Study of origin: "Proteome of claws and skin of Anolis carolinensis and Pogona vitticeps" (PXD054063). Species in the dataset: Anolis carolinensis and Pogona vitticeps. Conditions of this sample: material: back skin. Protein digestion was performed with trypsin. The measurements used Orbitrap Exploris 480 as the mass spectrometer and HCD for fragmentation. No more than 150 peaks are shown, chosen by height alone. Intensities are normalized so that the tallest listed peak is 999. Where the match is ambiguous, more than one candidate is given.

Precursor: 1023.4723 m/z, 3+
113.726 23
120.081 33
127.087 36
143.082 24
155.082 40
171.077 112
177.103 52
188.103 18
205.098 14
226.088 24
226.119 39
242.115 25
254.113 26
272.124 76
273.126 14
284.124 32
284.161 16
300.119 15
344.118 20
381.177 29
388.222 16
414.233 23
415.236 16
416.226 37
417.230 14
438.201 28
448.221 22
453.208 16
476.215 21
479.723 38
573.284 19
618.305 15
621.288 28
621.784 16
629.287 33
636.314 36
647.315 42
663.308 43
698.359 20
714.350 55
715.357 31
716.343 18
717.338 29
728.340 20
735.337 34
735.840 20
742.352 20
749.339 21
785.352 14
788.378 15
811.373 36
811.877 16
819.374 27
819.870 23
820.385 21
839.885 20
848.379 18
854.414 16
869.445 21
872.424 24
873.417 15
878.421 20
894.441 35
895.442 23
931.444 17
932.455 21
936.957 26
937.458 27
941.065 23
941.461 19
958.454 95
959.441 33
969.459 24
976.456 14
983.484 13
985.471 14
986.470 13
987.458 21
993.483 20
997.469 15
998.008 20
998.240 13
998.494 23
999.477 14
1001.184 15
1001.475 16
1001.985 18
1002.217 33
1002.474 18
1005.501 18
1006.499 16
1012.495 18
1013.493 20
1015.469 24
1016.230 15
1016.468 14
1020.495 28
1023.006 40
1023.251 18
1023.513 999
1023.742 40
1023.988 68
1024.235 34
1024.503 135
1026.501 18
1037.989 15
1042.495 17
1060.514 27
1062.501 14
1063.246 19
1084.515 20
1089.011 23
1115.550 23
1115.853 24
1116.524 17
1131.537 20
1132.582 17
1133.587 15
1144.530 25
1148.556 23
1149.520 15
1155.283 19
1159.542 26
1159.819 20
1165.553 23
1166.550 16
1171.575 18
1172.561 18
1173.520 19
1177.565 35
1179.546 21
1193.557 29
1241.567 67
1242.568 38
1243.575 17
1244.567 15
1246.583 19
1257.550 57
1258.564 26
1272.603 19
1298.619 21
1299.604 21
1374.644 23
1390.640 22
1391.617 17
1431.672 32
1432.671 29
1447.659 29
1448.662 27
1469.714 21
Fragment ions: 573.284 -> y5; 717.338 -> y7; 788.378 -> y8; 958.454 -> y10; 479.723 -> y10(2+); 1144.530 -> y12; 1241.567 -> y13; 621.288 -> y13(2+); 819.374 -> y17(2+); 171.077 -> b2; 284.124 -> b3; 438.201 -> b5; 663.308 -> b8; 1042.495 -> b12; 1246.583 -> b14; 1374.644 -> b15; 1431.672 -> b16; 894.441 -> y10-CH4SO; 1177.565 -> y13-CH4SO; 976.456 -> y20-H2O(2+); 742.352 -> b9-H2O; 143.082 -> a2; 226.119 -> int. PGA; 242.115 -> int. P[Oxidation]GA; 300.119 -> int. P[Oxidation]GE; 381.177 -> int. P[Oxidation]P[Oxidation]GP; 120.081 -> immonium F; 819.870 -> y17(2+) isotope; 895.442 -> y10-CH4SO isotope; 1242.568 -> y13 isotope; 1243.575 -> y13 2nd isotope; 1432.671 -> b16 isotope
Candidates: {"GP[Oxidation]P[Oxidation]GPPGAPGPQGFQGPP[Oxidation]GEPGEP[Oxidation]GASGPM[Oxidation]GPR": "very low", "GP[Oxidation]P[Oxidation]GPPGAPGPQGFQGPPGEP[Oxidation]GEP[Oxidation]GASGPM[Oxidation]GPR": "very low", "GPP[Oxidation]GPPGAP[Oxidation]GPQGFQGP[Oxidation]PGEPGEP[Oxidation]GASGPM[Oxidation]GPR": "very low"}
These differ only in where the modification sits.
Measured neutral mass: 3067.395 Da